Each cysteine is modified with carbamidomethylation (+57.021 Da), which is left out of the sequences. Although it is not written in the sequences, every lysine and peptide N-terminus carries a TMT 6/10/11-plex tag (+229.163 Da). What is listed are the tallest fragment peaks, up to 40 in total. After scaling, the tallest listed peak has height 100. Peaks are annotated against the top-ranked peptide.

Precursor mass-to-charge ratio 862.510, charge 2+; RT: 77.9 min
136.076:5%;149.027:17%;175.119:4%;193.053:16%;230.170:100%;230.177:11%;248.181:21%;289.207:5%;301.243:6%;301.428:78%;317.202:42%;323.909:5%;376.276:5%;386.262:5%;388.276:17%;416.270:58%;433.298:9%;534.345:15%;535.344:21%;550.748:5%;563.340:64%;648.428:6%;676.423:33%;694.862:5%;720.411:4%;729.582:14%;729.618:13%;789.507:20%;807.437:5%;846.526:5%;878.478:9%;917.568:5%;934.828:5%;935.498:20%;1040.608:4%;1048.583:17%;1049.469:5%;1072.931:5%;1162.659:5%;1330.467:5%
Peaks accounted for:
376.276  y1
433.298  y2
534.345  y3
720.411  y5
807.437  y6
878.478  y7
935.498  y8
1048.583  y9
317.202  b1
416.270  b2
563.340  b3
676.423  b4
789.507  b5
846.526  b6
917.568  b7
289.207  a1
388.276  a2
535.344  a3
648.428  a4
230.170  cleaved tag
Rank 1: SVFILGASGETGK
Match probability: 90%
Not ruled out: nothing close
Modified residues: only the fixed ones
Calculated mass: 1722.9922 Da
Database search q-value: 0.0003
Protein: Protein HTATIP2 (Htatip2, Q9Z2G9)
Protein's organism: Mus musculus
Neutral mass: 1723.005 Da

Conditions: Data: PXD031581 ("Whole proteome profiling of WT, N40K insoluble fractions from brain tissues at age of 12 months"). The sample comes from Mus musculus. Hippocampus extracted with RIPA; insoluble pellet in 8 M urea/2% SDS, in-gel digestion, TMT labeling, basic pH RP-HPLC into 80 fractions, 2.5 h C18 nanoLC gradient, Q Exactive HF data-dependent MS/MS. Cleaved with trypsin. Run on Q Exactive HF, fragmented with HCD.